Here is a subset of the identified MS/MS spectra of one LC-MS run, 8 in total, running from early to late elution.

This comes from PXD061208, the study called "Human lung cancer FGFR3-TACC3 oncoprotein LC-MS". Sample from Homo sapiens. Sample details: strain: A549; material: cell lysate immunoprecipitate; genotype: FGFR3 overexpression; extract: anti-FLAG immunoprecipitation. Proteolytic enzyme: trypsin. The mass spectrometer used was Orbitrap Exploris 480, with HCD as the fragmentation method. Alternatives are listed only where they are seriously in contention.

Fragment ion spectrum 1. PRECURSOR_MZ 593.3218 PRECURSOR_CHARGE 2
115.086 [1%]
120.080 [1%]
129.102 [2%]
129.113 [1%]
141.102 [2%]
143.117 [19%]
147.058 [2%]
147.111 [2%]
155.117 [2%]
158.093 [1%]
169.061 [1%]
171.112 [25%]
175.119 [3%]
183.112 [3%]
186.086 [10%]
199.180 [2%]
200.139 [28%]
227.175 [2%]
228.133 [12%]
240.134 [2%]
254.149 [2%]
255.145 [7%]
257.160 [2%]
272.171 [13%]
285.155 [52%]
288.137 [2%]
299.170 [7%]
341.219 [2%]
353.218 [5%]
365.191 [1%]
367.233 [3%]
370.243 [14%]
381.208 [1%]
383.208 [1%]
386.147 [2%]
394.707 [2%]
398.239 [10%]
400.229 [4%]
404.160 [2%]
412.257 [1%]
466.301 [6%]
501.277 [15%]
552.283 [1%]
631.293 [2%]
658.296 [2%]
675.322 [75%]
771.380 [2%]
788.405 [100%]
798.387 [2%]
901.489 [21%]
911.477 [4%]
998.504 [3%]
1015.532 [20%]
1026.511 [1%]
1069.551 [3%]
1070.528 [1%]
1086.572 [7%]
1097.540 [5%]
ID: VANIIC[+71.0371]TQPR, 90%
Neutral mass: 1184.629 Da
Fragment assignments: imm R = 129.11, a2 = 143.12, y1-NH3 = 158.09, b2 = 171.11, y1 = 175.12, int AN = 186.09, int II-CO = 199.18, int NI-CO = 200.14, int II = 227.18, int NI = 228.13, y2-NH3 = 255.15, a3 = 257.16, y2 = 272.17, b3 = 285.16, int IC[+71.0371] = 288.14, int ANI = 299.17, int NII = 341.22, a4 = 370.24, b4-NH3 = 381.21, int C[+71.0371]TQ-H2O = 386.15, y6++ = 394.71, b4 = 398.24, y3 = 400.23, int C[+71.0371]TQ = 404.16, int ANII = 412.26, y4 = 501.28, y5-NH3 = 658.30, y5 = 675.32, y6-NH3 = 771.38, y6 = 788.41, y7 = 901.49, y8-NH3 = 998.50, y8 = 1015.53, y9-NH3 = 1069.55, y9 = 1086.57

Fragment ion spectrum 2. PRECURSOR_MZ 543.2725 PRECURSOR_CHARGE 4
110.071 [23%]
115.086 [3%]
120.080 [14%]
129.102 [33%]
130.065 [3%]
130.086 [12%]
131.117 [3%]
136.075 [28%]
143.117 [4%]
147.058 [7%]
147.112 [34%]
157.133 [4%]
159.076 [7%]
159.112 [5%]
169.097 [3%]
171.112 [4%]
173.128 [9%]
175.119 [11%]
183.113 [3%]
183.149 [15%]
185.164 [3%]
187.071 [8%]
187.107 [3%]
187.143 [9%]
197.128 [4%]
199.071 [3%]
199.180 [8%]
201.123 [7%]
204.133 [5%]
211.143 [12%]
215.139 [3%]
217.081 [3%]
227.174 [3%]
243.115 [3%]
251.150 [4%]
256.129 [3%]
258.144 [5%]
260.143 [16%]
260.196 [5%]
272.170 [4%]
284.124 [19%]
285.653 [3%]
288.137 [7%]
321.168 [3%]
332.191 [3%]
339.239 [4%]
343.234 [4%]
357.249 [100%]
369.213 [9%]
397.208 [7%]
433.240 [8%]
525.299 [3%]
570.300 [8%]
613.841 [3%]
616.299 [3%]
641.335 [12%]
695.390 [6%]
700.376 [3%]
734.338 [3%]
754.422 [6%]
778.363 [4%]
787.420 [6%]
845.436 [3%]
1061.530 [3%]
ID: LC[+71.0371]LTLHNNEGSYLAHTQGK, 90%
Neutral mass: 2169.061 Da
Fragment assignments: imm H = 110.07, y1-H2O = 129.10, y1-NH3 = 130.09, imm Y = 136.08, y1 = 147.11, y2-NH3 = 187.11, y2 = 204.13, a2 = 260.14, y5++ = 285.65, b2 = 288.14, y6++ = 321.17, y3 = 332.19, y4 = 433.24, y5 = 570.30, y6 = 641.34, y7 = 754.42, y14++ = 778.36, y10 = 1061.53

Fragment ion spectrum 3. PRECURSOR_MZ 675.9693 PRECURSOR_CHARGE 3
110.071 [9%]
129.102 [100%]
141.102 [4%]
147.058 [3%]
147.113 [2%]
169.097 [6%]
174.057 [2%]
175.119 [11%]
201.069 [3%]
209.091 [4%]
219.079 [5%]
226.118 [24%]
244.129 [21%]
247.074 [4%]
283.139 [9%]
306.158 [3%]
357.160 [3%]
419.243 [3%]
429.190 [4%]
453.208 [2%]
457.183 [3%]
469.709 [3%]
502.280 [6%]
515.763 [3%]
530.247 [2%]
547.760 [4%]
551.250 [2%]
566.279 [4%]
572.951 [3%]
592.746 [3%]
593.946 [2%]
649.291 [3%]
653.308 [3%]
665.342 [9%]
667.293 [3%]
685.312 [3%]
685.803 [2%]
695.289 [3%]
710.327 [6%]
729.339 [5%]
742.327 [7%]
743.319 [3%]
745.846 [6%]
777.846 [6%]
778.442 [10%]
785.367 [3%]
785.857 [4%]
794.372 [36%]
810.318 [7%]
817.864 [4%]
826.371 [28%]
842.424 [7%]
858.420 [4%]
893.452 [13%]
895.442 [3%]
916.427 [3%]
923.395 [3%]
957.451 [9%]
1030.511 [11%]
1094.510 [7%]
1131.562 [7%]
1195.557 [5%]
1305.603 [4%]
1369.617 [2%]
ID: MDKPANC[+71.0371]THDLYM[+15.9949]IMR, 90%
Neutral mass: 2024.886 Da
Fragment assignments: imm H = 110.07, y1 = 175.12, a2 = 219.08, b2 = 247.07, int PAN = 283.14, y2 = 306.16, b3-H2O = 357.16, y3 = 419.24, int PANC[+71.0371] = 457.18, y4-CH4SO = 502.28, y8-CH4SO++ = 515.76, y8++ = 547.76, y13+++ = 551.25, y4 = 566.28, b10++ = 592.75, y14+++ = 593.95, b11++ = 649.29, y10-CH4SO++ = 653.31, y5-CH4SO = 665.34, y10++ = 685.31, int PANC[+71.0371]TH = 695.29, y11-CH4SO++ = 710.33, y5 = 729.34, y11++ = 742.33, y12-CH4SO++ = 745.85, y12++ = 777.85, y13-CH4SO++ = 794.37, y13-NH3++ = 817.86, y13++ = 826.37, y6 = 842.42, y7-CH4SO = 893.45, y7 = 957.45, y8-CH4SO = 1030.51, y8 = 1094.51, y9-CH4SO = 1131.56, y9 = 1195.56, y10-CH4SO = 1305.60, y10 = 1369.62

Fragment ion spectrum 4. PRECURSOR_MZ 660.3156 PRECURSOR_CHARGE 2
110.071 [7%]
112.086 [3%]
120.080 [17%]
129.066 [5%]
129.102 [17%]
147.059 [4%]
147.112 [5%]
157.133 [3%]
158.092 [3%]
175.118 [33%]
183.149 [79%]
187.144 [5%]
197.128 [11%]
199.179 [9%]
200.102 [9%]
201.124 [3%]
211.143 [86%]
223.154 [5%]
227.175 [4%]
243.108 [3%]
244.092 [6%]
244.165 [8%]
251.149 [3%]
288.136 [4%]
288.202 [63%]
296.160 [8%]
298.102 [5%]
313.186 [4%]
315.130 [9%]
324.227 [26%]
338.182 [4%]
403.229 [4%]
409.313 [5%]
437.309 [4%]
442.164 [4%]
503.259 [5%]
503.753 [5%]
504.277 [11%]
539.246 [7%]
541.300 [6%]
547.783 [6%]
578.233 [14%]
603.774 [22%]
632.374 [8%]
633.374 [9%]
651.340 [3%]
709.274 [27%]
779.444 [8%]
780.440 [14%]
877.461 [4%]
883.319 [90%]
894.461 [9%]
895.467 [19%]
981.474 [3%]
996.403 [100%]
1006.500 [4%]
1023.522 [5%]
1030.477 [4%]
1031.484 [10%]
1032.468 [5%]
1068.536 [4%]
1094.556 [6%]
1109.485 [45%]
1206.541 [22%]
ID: IPIIC[+71.0371]MC[+71.0371]NDR, 90%
Neutral mass: 1318.617 Da
Fragment assignments: imm R-NH3 = 112.09, y1-NH3 = 158.09, y1 = 175.12, a2 = 183.15, int II-CO = 199.18, b2 = 211.14, int II = 227.18, int IC[+71.0371] = 288.14, b3 = 324.23, a4 = 409.31, b4 = 437.31, y6++ = 442.16, y4 = 578.23, y9++ = 603.77, y5 = 709.27, y6 = 883.32, y7 = 996.40, b8 = 1030.48, y8 = 1109.49, y9 = 1206.54

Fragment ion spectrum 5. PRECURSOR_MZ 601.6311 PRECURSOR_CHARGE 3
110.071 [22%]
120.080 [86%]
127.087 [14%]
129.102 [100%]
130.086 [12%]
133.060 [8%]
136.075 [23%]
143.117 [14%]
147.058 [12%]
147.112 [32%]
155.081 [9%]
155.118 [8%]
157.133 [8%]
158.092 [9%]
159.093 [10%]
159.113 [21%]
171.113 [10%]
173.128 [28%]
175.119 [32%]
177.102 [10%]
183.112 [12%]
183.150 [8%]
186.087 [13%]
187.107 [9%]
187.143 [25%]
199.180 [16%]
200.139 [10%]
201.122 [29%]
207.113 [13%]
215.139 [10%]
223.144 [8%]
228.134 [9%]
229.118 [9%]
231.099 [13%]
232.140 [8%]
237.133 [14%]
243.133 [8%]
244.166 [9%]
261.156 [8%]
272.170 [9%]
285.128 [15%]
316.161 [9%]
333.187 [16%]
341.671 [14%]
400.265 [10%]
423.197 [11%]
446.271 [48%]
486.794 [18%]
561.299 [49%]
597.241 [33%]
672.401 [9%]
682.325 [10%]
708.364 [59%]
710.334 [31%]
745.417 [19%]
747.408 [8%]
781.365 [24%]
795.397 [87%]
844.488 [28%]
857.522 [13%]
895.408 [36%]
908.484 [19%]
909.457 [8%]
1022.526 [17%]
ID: VHGEC[+71.0371]IANLSFDITGR, 90%
Neutral mass: 1801.871 Da
Fragment assignments: imm H = 110.07, imm F = 120.08, y1-NH3 = 158.09, int LS-CO = 173.13, y1 = 175.12, int LS-H2O = 183.11, int AN = 186.09, int IT-CO = 187.14, int NL-CO = 200.14, int LS = 201.12, int IT = 215.14, int NL = 228.13, int DI = 229.12, y2 = 232.14, b2 = 237.13, y3-NH3 = 316.16, y3 = 333.19, b4 = 423.20, y4 = 446.27, y5 = 561.30, b5 = 597.24, y6 = 708.36, b6 = 710.33, b7 = 781.37, y7 = 795.40, b8 = 895.41, y8 = 908.48, y9 = 1022.53

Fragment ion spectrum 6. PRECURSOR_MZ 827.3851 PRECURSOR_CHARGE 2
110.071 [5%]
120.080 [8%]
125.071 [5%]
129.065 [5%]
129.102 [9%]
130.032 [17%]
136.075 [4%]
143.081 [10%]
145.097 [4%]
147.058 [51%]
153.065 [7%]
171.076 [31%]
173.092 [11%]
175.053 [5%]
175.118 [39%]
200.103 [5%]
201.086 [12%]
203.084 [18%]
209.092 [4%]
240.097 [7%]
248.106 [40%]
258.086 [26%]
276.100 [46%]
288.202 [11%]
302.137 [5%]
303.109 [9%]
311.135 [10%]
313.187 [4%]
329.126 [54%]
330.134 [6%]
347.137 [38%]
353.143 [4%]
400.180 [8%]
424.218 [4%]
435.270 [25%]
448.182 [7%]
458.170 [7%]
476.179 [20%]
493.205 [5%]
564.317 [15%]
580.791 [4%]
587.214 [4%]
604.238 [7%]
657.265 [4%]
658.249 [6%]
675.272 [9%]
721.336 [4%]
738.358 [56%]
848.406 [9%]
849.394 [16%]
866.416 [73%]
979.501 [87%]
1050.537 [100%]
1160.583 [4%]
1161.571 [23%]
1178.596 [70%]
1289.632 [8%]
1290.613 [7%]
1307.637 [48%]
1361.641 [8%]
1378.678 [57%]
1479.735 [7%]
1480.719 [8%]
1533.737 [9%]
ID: C[+71.0371]TAEQALQC[+71.0371]EFLR, 90%
Neutral mass: 1652.756 Da
Fragment assignments: imm F = 120.08, int TA-CO = 145.10, a1 = 147.06, int TA = 173.09, y1 = 175.12, int QA = 200.10, int AE = 201.09, a2 = 248.11, b2 = 276.10, y2 = 288.20, int QC[+71.0371] = 303.11, int QAL = 313.19, b3-H2O = 329.13, b3 = 347.14, int AEQA = 400.18, y3 = 435.27, a4 = 448.18, b4-H2O = 458.17, b4 = 476.18, y4 = 564.32, y9-H2O++ = 580.79, b5-NH3 = 587.21, b5 = 604.24, b6-H2O = 657.27, b6-NH3 = 658.25, b6 = 675.27, y5-NH3 = 721.34, y5 = 738.36, y6-H2O = 848.41, y6-NH3 = 849.39, y6 = 866.42, y7 = 979.50, y8 = 1050.54, y9-H2O = 1160.58, y9-NH3 = 1161.57, y9 = 1178.60, y10-H2O = 1289.63, y10-NH3 = 1290.61, y10 = 1307.64, y11-NH3 = 1361.64, y11 = 1378.68

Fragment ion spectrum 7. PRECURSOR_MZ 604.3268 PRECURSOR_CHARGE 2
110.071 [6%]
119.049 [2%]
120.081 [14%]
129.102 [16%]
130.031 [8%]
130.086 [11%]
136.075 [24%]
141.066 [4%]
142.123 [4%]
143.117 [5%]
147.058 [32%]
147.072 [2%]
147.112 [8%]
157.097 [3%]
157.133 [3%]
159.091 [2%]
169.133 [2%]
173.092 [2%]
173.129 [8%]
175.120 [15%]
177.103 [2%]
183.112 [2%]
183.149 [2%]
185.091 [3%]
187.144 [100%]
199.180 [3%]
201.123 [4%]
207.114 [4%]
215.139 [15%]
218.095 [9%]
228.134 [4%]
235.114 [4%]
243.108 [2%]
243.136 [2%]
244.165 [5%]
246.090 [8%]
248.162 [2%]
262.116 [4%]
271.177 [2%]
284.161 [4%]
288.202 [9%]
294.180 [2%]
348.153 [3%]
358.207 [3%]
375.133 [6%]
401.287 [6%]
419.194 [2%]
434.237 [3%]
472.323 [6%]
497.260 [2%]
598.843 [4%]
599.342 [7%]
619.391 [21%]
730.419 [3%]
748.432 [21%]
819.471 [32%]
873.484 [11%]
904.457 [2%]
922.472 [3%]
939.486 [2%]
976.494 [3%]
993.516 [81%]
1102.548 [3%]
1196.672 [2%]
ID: TIC[+71.0371]AEFAILR, 90%
Neutral mass: 1206.639 Da
Fragment assignments: imm F = 120.08, y1 = 175.12, a2 = 187.14, b2 = 215.14, int C[+71.0371]A-CO = 218.10, int C[+71.0371]A = 246.09, y2-NH3 = 271.18, y2 = 288.20, int AEF = 348.15, int C[+71.0371]AE = 375.13, y3 = 401.29, int AEFA = 419.19, y4 = 472.32, y8++ = 497.26, y5 = 619.39, y6-H2O = 730.42, y6 = 748.43, y7 = 819.47, y8-NH3 = 976.49, y8 = 993.52

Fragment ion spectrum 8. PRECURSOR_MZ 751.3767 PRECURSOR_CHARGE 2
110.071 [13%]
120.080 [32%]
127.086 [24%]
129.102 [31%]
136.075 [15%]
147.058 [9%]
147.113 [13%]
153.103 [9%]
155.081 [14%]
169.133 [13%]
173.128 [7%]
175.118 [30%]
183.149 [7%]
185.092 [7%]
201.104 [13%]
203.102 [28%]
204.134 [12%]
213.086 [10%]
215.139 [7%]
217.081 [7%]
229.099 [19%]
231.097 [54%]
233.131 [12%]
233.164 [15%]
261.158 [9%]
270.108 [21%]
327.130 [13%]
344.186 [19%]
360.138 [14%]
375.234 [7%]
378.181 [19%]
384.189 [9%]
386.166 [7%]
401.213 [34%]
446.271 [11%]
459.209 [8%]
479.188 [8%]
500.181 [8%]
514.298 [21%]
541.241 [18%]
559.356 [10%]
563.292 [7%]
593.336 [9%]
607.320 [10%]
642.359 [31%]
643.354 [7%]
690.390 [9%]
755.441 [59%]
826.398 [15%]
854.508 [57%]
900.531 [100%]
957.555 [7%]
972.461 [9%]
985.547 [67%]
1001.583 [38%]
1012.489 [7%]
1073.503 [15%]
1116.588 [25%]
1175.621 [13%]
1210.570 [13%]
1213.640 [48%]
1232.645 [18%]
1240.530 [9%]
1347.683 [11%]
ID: GPDGC[+71.0371]TPLMLASLR, 90%
Neutral mass: 1500.739 Da
Fragment assignments: a2 = 127.09, b2 = 155.08, y1 = 175.12, b3 = 270.11, b4 = 327.13, y3 = 375.23, y4 = 446.27, y5 = 559.36, y6 = 690.39, y8 = 900.53, y9 = 1001.58, y10 = 1175.62, y11 = 1232.65, y12 = 1347.68
Apparently also in the isolation window: SSNPMMVLQLPER (2+, m/z 751.38): b4 = 386.17, y3 = 401.21, y4 = 514.30, y5 = 642.36, y6 = 755.44, y7 = 854.51, y8 = 985.55, y9 = 1116.59, y10 = 1213.64